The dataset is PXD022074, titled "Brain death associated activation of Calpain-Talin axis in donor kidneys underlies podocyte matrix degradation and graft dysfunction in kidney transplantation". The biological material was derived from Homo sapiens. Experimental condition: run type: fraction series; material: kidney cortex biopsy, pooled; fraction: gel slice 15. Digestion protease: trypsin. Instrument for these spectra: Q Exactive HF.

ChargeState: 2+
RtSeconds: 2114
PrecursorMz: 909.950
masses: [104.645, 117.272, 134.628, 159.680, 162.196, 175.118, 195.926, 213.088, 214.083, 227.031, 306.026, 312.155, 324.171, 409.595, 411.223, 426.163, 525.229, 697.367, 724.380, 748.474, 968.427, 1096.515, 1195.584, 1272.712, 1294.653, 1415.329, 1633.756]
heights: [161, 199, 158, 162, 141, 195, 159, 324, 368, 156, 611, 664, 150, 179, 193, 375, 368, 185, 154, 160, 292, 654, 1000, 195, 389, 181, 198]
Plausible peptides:
1) [+27.9949]-GQPDVVVKEDEEYKR [80%]
Fragment assignments: 175.118 y(1)+ | 213.088 int. PD | 214.083 b(2)+ | 312.155 int. PDV | 411.223 int. PDVV | 426.163 b(4)+ | 525.229 b(5)+ | 697.367 y(11)++ | 968.427 y(7)+ | 1096.515 y(8)+ | 1195.584 y(9)+ | 1294.653 y(10)+